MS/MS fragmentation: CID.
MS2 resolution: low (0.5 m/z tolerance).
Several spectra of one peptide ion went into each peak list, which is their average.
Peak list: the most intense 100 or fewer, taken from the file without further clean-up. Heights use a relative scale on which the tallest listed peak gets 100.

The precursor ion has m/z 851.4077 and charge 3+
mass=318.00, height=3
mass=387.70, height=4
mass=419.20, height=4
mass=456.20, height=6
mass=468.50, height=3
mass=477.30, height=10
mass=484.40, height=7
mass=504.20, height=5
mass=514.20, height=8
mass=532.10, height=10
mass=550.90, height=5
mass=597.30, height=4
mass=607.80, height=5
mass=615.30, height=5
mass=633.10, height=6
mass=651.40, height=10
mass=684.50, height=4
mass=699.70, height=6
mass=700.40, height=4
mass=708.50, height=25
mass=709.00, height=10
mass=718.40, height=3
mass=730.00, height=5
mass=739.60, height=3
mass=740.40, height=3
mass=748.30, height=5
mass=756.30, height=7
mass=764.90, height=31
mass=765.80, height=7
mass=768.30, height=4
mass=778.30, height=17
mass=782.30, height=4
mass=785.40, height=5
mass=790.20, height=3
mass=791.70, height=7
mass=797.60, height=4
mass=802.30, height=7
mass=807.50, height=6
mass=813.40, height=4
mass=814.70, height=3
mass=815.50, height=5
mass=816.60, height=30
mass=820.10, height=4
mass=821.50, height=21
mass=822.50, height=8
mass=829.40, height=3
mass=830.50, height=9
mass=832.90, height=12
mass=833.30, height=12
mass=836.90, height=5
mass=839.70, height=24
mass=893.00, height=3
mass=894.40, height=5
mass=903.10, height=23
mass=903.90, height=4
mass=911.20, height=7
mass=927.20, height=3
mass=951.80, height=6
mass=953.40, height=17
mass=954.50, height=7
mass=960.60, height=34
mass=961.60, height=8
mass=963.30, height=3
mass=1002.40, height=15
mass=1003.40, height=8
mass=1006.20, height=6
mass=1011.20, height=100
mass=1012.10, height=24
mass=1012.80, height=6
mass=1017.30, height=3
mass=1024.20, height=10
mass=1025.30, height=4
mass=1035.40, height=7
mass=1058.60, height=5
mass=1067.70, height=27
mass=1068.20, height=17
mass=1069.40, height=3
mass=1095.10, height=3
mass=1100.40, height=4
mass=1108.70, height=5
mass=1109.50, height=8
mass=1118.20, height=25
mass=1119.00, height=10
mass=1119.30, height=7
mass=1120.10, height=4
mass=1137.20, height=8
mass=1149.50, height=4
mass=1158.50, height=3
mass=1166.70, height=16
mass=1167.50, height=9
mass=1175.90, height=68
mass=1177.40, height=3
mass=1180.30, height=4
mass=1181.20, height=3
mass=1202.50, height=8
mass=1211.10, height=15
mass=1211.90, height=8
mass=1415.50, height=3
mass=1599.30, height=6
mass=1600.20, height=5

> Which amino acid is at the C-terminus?
Arginine (R).

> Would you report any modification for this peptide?
No.

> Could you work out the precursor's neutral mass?
Applying (m/z − 1.00728) × 3 yields 2551.201 Da.

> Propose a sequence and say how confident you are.
MADTLTDYLLNSNFPATSIHGDR
Certainty: 0.99
Other possibilities: none in contention

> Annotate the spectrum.
- y4, 484.40
- y5, 597.30
- y7, 785.40
- y9, 953.40
- y9^2, 477.30
- y10, 1100.40
- y11^2, 607.80
- y12^2, 651.40
- y13^2, 708.50
- y14^2, 764.90
- y15^2, 821.50
- y16^2, 903.10
- y17^2, 960.60
- y18^2, 1011.20
- y19^2, 1067.70
- y20^2, 1118.20
- y21^2, 1175.90
- y22^2, 1211.10
- b3, 318.00
- b4, 419.20
- b5, 532.10
- b7, 748.30
- y21-18^2, 1166.70
- b5-18, 514.20
- b6-18, 615.30
- y9 iso1, 954.50

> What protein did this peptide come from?
ATP-dependent RNA helicase ded1 (ded1, O13370), residues 442 to 464.